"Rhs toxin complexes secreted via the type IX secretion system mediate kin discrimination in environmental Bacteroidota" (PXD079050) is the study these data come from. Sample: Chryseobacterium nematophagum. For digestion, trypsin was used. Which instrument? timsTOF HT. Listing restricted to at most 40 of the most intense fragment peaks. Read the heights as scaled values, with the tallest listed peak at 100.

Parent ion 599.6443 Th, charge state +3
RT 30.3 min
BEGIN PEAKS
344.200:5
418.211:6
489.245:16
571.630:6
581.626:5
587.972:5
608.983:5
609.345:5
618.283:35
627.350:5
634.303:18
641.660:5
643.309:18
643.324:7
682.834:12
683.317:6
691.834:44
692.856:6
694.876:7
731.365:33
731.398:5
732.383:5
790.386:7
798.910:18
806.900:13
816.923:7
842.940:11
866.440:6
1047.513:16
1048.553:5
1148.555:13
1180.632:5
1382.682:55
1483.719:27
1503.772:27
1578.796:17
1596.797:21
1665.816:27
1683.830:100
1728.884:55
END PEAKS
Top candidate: ISLTPHTGASTLEAQDR
Estimated confidence: confident
Elemental formula: C75H125N23O28; Error: +2.6 ppm; Share of listed intensity explained: 72%; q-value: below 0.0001
Marked peaks:
418.211,y3
489.245,y4
618.283,y5
731.365,y6
1047.513,y10
1148.555,y11
643.309,y12^2
1382.682,y13
691.834,y13^2
1483.719,y14
1596.797,y15
798.910,y15^2
1683.830,y16
634.303,y12-H2O^2
682.834,y13-H2O^2
683.317,y13-NH3^2
1578.796,y15-H2O
790.386,y15-NH3^2
1665.816,y16-H2O
1048.553,b11-H2O